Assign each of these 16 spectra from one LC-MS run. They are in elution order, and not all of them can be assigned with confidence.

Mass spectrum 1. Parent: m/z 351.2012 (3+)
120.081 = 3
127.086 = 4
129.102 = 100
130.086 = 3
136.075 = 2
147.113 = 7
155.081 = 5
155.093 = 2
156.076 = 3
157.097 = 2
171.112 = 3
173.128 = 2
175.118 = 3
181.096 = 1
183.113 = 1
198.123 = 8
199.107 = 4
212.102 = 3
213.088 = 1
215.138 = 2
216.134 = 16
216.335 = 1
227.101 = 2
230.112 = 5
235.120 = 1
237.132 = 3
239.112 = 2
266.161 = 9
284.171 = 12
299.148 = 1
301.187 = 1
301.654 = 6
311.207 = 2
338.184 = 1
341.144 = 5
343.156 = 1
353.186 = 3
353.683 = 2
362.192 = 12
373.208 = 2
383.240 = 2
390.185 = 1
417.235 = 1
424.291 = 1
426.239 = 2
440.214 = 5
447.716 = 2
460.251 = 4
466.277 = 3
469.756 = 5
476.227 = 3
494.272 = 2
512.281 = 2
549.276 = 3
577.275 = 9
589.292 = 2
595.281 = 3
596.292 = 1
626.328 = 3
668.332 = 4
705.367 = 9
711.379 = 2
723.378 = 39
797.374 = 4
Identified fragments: 147.11 is y_1+; 284.17 is y_2+; 383.24 is y_3+; 512.28 is y_4+; 626.33 is y_5+; 723.38 is y_6+; 362.19 is y_6++; 426.24 is y_7++; 469.76 is y_8++; 129.10 is y_1-H2O+; 130.09 is y_1-NH3+; 266.16 is y_2-H2O+; 494.27 is y_4-H2O+; 705.37 is y_6-H2O+; 353.19 is y_6-H2O++; 353.68 is y_6-NH3++; 417.24 is y_7-H2O++; 183.11 is b_2-H2O+; 311.21 is b_3-H2O+; 173.13 is a_2+; 341.14 is internal-PNE; 440.21 is internal-PNEV; 577.28 is internal-PNEVH
Potential peptides:
1) ISKPNEVHK: 99%
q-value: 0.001; Protein match: Immunoglobulin heavy constant mu (Ighm, P01872); Protein's organism: Mus musculus

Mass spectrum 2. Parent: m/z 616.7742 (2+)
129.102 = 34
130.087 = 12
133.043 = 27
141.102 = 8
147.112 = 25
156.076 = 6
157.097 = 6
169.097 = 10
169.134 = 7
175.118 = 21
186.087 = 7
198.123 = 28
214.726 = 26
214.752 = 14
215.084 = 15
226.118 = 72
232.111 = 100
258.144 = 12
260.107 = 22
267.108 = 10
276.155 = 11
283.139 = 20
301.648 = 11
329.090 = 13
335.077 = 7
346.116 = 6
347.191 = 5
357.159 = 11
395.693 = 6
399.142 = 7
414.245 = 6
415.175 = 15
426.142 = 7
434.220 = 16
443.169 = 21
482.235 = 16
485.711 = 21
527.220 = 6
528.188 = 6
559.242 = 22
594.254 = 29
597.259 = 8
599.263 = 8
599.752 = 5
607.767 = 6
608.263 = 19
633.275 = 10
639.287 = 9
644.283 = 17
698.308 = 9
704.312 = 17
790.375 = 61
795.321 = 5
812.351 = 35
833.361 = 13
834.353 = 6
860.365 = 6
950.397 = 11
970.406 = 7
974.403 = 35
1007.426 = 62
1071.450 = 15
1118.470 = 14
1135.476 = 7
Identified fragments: 147.11 is y_1+; 276.16 is y_2+; 347.19 is y_3+; 434.22 is y_4+; 594.25 is y_5+; 790.38 is y_7+; 395.69 is y_7++; 950.40 is y_8+; 1007.43 is y_9+; 1135.48 is y_10+; 226.12 is b_2+; 283.14 is b_3+; 443.17 is b_4+; 639.29 is b_6+; 129.10 is y_1-H2O+; 130.09 is y_1-NH3+; 258.14 is y_2-H2O+; 559.24 is y_10-H2O++; 426.14 is b_4-NH3+; 198.12 is a_2+; 415.18 is a_4+; 607.77 is parent-H2O++; 608.26 is parent-NH3++; 186.09 is internal-QG; 232.11 is internal-VC(+57.02)-CO; 260.11 is internal-VC(+57.02); 346.12 is internal-QGC(+57.02); 357.16 is internal-C(+57.02)PV; 133.04 is imm C(cam)
Potential peptides:
1) PQGC(+57.02)PVC(+57.02)SAEK: 99%
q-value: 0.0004; Protein match: Mucin-2 (Fcgbpl1, E9PVG8); Protein's organism: Mus musculus

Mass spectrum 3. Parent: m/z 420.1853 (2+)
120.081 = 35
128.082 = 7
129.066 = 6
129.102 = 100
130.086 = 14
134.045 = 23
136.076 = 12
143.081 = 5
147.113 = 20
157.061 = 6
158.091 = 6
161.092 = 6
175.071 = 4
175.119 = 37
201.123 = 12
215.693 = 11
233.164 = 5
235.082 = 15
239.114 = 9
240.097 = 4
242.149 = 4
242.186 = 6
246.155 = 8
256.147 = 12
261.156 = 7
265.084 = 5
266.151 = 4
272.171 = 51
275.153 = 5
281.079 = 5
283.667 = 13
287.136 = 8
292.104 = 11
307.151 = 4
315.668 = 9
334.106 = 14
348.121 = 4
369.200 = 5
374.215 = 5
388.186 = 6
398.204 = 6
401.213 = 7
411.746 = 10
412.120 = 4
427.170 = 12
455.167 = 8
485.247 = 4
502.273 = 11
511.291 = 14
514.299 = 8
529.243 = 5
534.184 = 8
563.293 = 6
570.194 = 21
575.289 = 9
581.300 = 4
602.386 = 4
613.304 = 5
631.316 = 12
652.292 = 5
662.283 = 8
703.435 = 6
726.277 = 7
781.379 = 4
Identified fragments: 134.05 is y_1+; 265.08 is y_2+; 412.12 is y_3+; 726.28 is y_6+; 242.19 is b_2+; 575.29 is b_5+; 348.12 is y_3-CH4SO+; 534.18 is y_5-CH4SO+; 662.28 is y_6-CH4SO+; 388.19 is parent-CH4SO++
Potential peptides:
1) LKGEM(+15.99)MD: 65%
2) LKGEMM(+15.99)D: 10%
3) something else: 25%
The site of the modification is ambiguous.

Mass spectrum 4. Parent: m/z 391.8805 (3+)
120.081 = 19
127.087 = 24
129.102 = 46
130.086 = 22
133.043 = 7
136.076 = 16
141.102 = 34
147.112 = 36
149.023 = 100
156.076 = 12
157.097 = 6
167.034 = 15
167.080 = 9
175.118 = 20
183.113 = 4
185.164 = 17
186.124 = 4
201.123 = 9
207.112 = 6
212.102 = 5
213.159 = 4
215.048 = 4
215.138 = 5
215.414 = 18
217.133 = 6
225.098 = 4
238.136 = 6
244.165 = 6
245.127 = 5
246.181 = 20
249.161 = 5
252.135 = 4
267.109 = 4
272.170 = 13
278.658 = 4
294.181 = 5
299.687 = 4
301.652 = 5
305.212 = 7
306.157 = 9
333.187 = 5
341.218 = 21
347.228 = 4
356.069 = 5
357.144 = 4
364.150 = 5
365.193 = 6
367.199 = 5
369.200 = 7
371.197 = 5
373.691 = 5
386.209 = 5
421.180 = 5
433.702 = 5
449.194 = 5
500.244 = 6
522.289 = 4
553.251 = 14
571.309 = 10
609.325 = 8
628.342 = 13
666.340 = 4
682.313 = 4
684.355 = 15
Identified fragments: 147.11 is y_1+; 246.18 is y_2+; 522.29 is y_4+; 609.33 is y_5+; 373.69 is y_6++; 129.10 is y_1-H2O+; 130.09 is y_1-NH3+; 386.21 is parent-NH3+++; 120.08 is imm F
Potential peptides:
1) KIE(+57.02)HSFEVK: 35%
2) K(+57.02)IEHSFEVK: 20%
3) KIEH(+57.02)SFEVK: 15%
4) something else: 30%
The site of the modification is ambiguous.

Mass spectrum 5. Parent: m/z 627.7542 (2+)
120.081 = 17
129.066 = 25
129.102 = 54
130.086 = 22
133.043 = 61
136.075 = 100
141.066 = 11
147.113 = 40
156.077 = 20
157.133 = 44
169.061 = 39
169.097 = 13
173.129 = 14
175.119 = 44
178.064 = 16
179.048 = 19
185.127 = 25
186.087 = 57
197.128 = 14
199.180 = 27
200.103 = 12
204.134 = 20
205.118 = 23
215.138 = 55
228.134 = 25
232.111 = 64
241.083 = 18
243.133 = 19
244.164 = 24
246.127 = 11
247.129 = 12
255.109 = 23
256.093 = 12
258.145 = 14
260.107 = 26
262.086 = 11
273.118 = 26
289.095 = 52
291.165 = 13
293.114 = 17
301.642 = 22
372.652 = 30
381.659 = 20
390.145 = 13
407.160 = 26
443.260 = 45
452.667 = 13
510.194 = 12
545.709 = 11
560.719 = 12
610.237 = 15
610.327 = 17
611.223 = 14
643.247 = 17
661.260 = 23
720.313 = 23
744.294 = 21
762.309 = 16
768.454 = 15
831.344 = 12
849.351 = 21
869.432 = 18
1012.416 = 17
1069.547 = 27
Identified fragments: 205.12 is y_2+; 260.11 is b_2+; 661.26 is b_7+; 762.31 is b_8+; 643.25 is b_7-H2O+; 744.29 is b_8-H2O+; 133.04 is a_1+; 232.11 is a_2+
Potential peptides:
1) C(+57.02)VGEGSATC(+57.02)QVS: 65%
2) something else: 35%

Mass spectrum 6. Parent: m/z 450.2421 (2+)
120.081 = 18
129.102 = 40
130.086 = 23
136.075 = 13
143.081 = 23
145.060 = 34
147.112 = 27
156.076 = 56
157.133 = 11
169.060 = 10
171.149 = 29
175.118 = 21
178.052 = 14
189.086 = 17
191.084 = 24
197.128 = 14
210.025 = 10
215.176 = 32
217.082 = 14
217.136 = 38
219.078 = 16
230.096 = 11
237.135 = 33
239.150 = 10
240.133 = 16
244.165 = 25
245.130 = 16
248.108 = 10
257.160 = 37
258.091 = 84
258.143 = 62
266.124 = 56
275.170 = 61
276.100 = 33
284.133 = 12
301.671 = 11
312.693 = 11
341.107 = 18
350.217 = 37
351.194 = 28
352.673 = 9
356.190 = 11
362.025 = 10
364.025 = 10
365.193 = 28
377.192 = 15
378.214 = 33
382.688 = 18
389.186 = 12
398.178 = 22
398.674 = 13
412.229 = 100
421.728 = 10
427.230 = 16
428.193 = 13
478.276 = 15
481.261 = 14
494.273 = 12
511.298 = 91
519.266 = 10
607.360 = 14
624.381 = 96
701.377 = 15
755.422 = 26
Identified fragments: 147.11 is y_1+; 275.17 is y_2+; 412.23 is y_3+; 511.30 is y_4+; 624.38 is y_5+; 312.69 is y_5++; 755.42 is y_6+; 378.21 is y_6++; 421.73 is y_7++; 145.06 is b_2+; 276.10 is b_3+; 389.19 is b_4+; 377.19 is b_7++; 129.10 is y_1-H2O+; 130.09 is y_1-NH3+; 257.16 is y_2-H2O+; 258.14 is y_2-NH3+; 494.27 is y_4-NH3+; 607.36 is y_5-NH3+; 258.09 is b_3-H2O+; 248.11 is a_3+; 191.08 is internal-SM-CO; 217.14 is internal-ML-CO; 219.08 is internal-SM; 237.14 is internal-VH; 245.13 is internal-ML; 266.12 is internal-HQ; 350.22 is internal-LVH; 365.19 is internal-VHQ; 478.28 is internal-LVHQ; 481.26 is internal-MLVH
Potential peptides:
1) GSMLVHQK: 99%
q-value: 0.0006

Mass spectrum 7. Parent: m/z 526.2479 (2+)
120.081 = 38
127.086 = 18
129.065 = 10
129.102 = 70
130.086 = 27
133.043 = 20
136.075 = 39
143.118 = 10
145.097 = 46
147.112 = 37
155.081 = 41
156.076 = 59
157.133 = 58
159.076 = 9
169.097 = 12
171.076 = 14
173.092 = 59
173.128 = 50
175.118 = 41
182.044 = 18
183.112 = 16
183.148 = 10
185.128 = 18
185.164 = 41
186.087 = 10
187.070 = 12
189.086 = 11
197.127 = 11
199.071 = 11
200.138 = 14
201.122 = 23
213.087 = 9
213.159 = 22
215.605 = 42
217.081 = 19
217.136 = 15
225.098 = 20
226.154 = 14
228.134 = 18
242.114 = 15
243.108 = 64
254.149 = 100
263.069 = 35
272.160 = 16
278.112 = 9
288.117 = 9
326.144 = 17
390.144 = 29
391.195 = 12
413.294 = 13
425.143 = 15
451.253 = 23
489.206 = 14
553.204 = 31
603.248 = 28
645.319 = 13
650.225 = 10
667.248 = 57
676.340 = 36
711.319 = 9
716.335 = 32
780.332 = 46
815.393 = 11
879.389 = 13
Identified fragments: 156.08 is y_1+; 243.11 is y_2+; 390.14 is y_3+; 553.20 is y_4+; 667.25 is y_5+; 780.33 is y_6+; 173.09 is b_2+; 272.16 is b_3+; 225.10 is y_2-H2O+; 326.14 is y_3-CH4SO+; 489.21 is y_4-CH4SO+; 603.25 is y_5-CH4SO+; 650.23 is y_5-NH3+; 716.34 is y_6-CH4SO+; 155.08 is b_2-H2O+; 254.15 is b_3-H2O+; 645.32 is b_6-NH3+; 145.10 is a_2+; 391.20 is internal-LNY; 136.08 is imm Y
Potential peptides:
1) ATVLNYM(+15.99)SH: 99%
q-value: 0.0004; Protein match: Pregnancy zone protein (Pzp, Q61838); Protein's organism: Mus musculus

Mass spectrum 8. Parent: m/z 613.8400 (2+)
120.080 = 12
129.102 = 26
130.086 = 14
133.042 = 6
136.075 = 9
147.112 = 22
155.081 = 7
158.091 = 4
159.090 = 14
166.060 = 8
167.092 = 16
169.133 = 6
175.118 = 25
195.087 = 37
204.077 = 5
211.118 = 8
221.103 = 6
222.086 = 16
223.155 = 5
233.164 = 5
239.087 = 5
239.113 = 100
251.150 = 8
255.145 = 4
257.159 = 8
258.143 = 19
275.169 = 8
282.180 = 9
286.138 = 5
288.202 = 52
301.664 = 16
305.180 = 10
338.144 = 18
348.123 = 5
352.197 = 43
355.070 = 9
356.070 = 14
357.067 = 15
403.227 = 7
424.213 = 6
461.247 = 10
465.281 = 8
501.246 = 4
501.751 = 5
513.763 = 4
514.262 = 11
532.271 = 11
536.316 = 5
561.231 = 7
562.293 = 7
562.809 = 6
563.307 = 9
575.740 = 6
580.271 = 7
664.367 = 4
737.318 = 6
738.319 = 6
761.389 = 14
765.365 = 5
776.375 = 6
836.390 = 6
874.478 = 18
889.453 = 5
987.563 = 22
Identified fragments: 147.11 is y_1+; 275.17 is y_2+; 461.25 is y_3+; 562.29 is y_4+; 761.39 is y_6+; 874.48 is y_7+; 987.56 is y_8+; 562.81 is y_9++; 239.11 is b_2+; 352.20 is b_3+; 465.28 is b_4+; 536.32 is b_5+; 664.37 is b_6+; 129.10 is y_1-H2O+; 130.09 is y_1-NH3+; 257.16 is y_2-H2O+; 258.14 is y_2-NH3+; 221.10 is b_2-H2O+; 211.12 is a_2+; 223.16 is internal-HL-CO; 251.15 is internal-HL; 159.09 is imm W; 563.31 is y_9++ isotope
Potential peptides:
1) THLLAQTWQK isolated at M+1: 99%
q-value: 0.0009; Protein match: Deoxyribonuclease-2-beta (Dnase2b, Q9QY48); Protein's organism: Mus musculus

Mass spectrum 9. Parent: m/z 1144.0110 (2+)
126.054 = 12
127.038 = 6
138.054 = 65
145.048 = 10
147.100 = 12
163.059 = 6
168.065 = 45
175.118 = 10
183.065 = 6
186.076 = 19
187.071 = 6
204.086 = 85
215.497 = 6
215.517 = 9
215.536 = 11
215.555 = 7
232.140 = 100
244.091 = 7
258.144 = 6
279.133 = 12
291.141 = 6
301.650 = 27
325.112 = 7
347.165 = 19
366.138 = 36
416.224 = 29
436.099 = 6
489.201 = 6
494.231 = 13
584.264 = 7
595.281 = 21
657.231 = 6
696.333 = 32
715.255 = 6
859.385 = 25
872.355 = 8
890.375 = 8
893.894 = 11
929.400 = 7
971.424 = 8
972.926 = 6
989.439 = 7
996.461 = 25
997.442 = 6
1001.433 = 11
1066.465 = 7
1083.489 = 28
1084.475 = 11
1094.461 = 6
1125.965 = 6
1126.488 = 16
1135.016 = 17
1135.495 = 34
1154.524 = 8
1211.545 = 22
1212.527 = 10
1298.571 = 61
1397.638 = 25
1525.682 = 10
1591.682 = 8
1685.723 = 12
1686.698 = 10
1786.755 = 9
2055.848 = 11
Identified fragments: 175.12 is y_1+; 232.14 is y_2+; 347.17 is y_3+; 494.23 is y_4+; 595.28 is y_5+; 696.33 is y_6+; 859.39 is y_7+; 996.46 is y_8+; 1083.49 is y_9+; 1154.52 is y_10+; 1211.55 is y_11+; 1298.57 is y_12+; 1397.64 is y_13+; 1525.68 is y_14+; 1685.72 is y_15+; 1786.76 is y_16+; 893.89 is y_16++; 929.40 is y_17++; 972.93 is y_18++; 1001.43 is y_19++; 1094.46 is y_21++; 890.38 is b_9+; 989.44 is b_10+; 1591.68 is b_16+; 2055.85 is b_20+; 1066.47 is y_9-NH3+; 584.26 is b_7-H2O+; 872.36 is b_9-H2O+; 971.42 is b_10-H2O+; 258.14 is a_3+; 1135.02 is parent-H2O++; 1135.50 is parent-NH3++; 187.07 is internal-GE; 244.09 is internal-GEG
Potential peptides:
1) VGEGSATC(+57.02)QVSGASHYTTFDGR: 99%
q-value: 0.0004; Protein match: Mucin-2 (Fcgbpl1, E9PVG8); Protein's organism: Mus musculus

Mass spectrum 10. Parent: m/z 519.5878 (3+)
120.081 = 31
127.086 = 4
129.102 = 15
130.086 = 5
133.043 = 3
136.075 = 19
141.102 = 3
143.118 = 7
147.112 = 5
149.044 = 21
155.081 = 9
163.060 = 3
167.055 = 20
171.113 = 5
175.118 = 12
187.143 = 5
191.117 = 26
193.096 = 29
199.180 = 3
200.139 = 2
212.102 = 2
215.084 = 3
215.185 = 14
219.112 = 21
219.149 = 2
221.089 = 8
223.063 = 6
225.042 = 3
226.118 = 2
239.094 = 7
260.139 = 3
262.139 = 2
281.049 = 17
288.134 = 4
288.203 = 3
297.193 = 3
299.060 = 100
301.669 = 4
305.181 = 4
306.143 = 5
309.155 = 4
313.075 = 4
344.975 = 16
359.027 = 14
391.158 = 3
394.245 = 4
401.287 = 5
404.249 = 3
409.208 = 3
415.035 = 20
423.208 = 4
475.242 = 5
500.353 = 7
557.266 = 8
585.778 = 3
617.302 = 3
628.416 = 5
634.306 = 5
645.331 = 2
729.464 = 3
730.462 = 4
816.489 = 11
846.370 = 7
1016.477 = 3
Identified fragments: 147.11 is y_1+; 262.14 is y_2+; 409.21 is y_3+; 617.30 is y_5+; 309.16 is y_5++; 846.37 is y_8+; 1016.48 is y_10+; 557.27 is y_11++; 585.78 is y_12++; 634.31 is y_13++; 423.21 is y_13+++; 219.11 is b_2+; 129.10 is y_1-H2O+; 130.09 is y_1-NH3+; 191.12 is a_2+; 212.10 is internal-GPG; 226.12 is internal-APG; 120.08 is imm F
Potential peptides:
1) AFAPGPGLGGDAHFDK: 99%
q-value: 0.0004; Protein match: Matrilysin (Mmp7, Q10738); Protein's organism: Mus musculus

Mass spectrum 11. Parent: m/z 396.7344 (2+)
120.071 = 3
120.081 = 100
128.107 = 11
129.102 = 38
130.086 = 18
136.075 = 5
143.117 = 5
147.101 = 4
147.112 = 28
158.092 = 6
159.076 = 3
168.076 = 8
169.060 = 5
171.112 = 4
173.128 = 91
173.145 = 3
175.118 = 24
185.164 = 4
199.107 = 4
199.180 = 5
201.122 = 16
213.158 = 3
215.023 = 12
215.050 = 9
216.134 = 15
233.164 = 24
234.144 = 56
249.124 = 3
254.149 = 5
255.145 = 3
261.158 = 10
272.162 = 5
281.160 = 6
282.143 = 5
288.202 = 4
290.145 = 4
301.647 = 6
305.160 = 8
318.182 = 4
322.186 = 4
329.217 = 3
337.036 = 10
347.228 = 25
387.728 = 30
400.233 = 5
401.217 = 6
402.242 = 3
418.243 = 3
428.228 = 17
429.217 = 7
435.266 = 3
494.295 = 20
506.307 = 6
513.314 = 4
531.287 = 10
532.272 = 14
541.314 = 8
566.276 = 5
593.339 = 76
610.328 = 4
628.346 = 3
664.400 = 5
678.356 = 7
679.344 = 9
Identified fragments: 147.11 is y_1+; 234.14 is y_2+; 347.23 is y_3+; 494.30 is y_4+; 664.40 is y_6+; 129.10 is y_1-H2O+; 130.09 is y_1-NH3+; 216.13 is y_2-H2O+; 329.22 is y_3-H2O+; 168.08 is b_2-H2O+; 169.06 is b_2-NH3+; 281.16 is b_3-H2O+; 282.14 is b_3-NH3+; 428.23 is b_4-H2O+; 541.31 is b_5-H2O+; 628.35 is b_6-H2O+; 158.09 is a_2+; 387.73 is parent-H2O++; 143.12 is internal-GL-CO; 171.11 is internal-GL; 173.13 is internal-LS-CO; 201.12 is internal-LS; 233.16 is internal-LF-CO; 261.16 is internal-LF; 318.18 is internal-GLF; 120.08 is imm F
Potential peptides:
1) QGLFLSK: 95%
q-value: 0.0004

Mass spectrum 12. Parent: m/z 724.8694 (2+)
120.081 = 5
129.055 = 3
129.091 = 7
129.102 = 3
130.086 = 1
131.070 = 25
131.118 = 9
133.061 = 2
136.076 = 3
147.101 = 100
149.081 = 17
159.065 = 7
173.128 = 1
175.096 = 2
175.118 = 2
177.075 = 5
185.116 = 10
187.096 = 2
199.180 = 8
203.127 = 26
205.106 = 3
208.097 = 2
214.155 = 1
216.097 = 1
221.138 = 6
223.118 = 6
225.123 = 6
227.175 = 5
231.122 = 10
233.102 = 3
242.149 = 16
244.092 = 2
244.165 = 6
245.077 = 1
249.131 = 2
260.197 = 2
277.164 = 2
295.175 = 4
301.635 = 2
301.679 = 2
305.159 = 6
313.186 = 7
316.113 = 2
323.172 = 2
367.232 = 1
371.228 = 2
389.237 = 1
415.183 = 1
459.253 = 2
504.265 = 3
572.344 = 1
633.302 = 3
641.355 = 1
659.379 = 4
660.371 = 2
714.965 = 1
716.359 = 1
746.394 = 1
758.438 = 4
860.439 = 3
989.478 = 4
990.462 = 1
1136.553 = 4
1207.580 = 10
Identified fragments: 260.20 is y_2+; 389.24 is y_3+; 504.27 is y_4+; 633.30 is y_5+; 746.39 is y_6+; 860.44 is y_7+; 989.48 is y_8+; 1136.55 is y_9+; 1207.58 is y_10+; 242.15 is b_2+; 313.19 is b_3+; 129.10 is y_1-H2O+; 130.09 is y_1-NH3+; 371.23 is y_3-H2O+; 225.12 is b_2-NH3+; 295.18 is b_3-H2O+; 214.16 is a_2+; 716.36 is parent-NH3++; 120.08 is imm F
Potential peptides:
1) LQAFENIEDEIK: 99%
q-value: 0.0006; Protein match: Calsequestrin-1 (Casq1, O09165); Protein's organism: Mus musculus

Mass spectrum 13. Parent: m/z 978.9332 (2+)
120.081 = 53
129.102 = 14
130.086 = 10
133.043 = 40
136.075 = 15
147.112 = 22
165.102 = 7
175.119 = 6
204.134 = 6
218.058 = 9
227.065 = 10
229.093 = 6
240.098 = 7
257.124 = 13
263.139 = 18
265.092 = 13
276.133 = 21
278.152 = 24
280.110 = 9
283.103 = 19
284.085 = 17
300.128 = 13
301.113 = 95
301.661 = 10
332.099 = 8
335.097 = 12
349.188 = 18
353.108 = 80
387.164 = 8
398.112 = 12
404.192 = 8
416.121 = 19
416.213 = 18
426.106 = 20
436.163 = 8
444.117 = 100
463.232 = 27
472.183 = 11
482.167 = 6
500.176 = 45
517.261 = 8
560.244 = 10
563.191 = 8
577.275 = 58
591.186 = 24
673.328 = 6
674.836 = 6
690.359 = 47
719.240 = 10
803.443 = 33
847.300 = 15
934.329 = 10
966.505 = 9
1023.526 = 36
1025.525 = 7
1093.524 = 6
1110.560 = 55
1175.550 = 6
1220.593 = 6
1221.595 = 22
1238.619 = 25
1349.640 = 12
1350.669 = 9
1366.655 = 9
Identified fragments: 147.11 is y_1+; 278.15 is y_2+; 349.19 is y_3+; 463.23 is y_4+; 577.28 is y_5+; 690.36 is y_6+; 803.44 is y_7+; 966.51 is y_8+; 1023.53 is y_9+; 1110.56 is y_10+; 1238.62 is y_11+; 227.07 is b_2+; 284.09 is b_3+; 444.12 is b_4+; 591.19 is b_5+; 719.24 is b_6+; 847.30 is b_7+; 934.33 is b_8+; 129.10 is y_1-H2O+; 130.09 is y_1-NH3+; 560.24 is y_5-NH3+; 673.33 is y_6-NH3+; 1093.52 is y_10-NH3+; 1220.59 is y_11-H2O+; 1221.60 is y_11-NH3+; 1349.64 is y_12-NH3+; 674.84 is y_12-H2O++; 426.11 is b_4-H2O+; 416.12 is a_4+; 563.19 is a_5+; 218.06 is internal-GC(+57.02); 229.09 is internal-NN; 257.12 is internal-QQ; 276.13 is internal-FQ; 300.13 is internal-NNA; 404.19 is internal-FQQ; 436.16 is internal-C(+57.02)FQ; 120.08 is imm F; 133.04 is imm C(cam); 136.08 is imm Y
Potential peptides:
1) EN(-17.03)GC(+57.02)FQQSGYLLNNAMK: 70%
2) something else: 30%

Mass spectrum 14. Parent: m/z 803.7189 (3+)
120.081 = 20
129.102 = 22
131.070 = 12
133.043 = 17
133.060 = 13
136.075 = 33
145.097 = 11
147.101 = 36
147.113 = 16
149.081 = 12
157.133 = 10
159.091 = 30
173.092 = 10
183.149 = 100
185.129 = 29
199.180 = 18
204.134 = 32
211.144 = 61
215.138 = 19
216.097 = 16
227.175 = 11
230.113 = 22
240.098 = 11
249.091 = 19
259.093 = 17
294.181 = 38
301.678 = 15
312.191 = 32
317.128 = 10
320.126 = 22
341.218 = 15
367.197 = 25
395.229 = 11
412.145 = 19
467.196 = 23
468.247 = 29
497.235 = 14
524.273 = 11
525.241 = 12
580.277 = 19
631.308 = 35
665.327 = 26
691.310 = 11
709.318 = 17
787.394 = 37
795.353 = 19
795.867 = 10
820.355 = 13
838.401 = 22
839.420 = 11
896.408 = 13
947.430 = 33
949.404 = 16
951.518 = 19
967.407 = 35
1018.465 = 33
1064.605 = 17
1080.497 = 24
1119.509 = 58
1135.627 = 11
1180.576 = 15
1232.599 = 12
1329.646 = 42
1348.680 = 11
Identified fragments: 147.11 is y_1+; 204.13 is y_2+; 367.20 is y_3+; 468.25 is y_4+; 631.31 is y_5+; 787.39 is y_7+; 947.43 is y_8+; 1018.47 is y_9+; 1119.51 is y_10+; 1232.60 is y_11+; 1329.65 is y_12+; 665.33 is y_12++; 249.09 is b_2+; 320.13 is b_3+; 467.20 is b_4+; 580.28 is b_5+; 709.32 is b_6+; 967.41 is b_8+; 1080.50 is b_9+; 129.10 is y_1-H2O+; 691.31 is b_6-H2O+; 820.36 is b_7-H2O+; 949.40 is b_8-H2O+; 145.10 is internal-TA-CO; 173.09 is internal-TA; 183.15 is internal-LP-CO; 211.14 is internal-LP; 215.14 is internal-IT; 259.09 is internal-EE; 294.18 is internal-PIT-H2O; 312.19 is internal-PIT; 317.13 is internal-C(+57.02)GV; 120.08 is imm F; 133.04 is imm C(cam); 136.08 is imm Y
Potential peptides:
1) TM(+15.99)AFLEEELPITAC(+57.02)GVYTYGK: 99%
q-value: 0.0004; Protein match: Pregnancy zone protein (Pzp, Q61838); Protein's organism: Mus musculus

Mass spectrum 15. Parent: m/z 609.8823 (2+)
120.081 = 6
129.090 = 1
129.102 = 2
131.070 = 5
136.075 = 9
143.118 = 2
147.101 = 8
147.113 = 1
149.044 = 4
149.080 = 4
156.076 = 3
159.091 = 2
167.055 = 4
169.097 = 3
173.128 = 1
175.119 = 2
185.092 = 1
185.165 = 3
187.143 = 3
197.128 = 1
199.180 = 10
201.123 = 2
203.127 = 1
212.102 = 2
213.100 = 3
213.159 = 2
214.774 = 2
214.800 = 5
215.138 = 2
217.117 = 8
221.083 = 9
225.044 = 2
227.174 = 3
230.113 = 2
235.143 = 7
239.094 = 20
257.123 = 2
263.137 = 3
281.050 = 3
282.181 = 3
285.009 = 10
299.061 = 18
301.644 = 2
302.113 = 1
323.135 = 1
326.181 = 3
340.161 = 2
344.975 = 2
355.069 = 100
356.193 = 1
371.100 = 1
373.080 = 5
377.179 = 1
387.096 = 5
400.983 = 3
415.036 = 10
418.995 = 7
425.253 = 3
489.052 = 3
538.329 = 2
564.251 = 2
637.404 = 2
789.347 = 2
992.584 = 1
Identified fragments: 156.08 is y_1+; 213.10 is y_2+; 326.18 is y_3+; 425.25 is y_4+; 538.33 is y_5+; 637.40 is y_6+; 992.58 is y_10+; 227.17 is b_2+; 199.18 is a_2+
Potential peptides:
1) LLGNAIVIVLGH: 85%
2) something else: 15%
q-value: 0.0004

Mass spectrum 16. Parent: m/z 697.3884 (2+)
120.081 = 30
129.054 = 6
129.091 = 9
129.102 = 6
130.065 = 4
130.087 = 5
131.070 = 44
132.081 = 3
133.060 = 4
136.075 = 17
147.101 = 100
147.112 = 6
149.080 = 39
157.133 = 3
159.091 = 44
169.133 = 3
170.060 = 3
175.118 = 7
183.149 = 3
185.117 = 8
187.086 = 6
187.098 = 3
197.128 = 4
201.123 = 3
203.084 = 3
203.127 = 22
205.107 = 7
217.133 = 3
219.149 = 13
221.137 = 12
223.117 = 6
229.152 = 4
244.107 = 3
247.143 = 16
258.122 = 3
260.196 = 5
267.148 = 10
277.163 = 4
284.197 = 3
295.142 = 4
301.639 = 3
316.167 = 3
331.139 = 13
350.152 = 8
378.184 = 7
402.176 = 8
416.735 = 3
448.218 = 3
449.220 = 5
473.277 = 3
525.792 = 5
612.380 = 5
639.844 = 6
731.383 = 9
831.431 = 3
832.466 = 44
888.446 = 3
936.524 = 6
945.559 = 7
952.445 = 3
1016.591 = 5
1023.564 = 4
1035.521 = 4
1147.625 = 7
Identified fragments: 175.12 is y_1+; 473.28 is y_5+; 832.47 is y_8+; 416.74 is y_8++; 1016.59 is y_10+; 1147.63 is y_11+; 247.14 is b_2+; 378.18 is b_3+; 449.22 is b_4+; 219.15 is a_2+; 316.17 is internal-MAL; 350.15 is internal-FMA; 120.08 is imm F; 136.08 is imm Y
Potential peptides:
1) VFMALPVYLAGGR: 99%
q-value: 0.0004; Protein match: Mucin-2 (Fcgbpl1, E9PVG8); Protein's organism: Mus musculus

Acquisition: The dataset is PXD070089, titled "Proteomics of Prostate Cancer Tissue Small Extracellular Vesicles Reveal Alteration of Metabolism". The sample material stems from Mus musculus. Experimental condition: material: prostate tissue small extracellular vesicles; extract: ultracentrifugation with iodixanol density cushion. Digestion: trypsin. These are HCD spectra acquired on Q Exactive HF.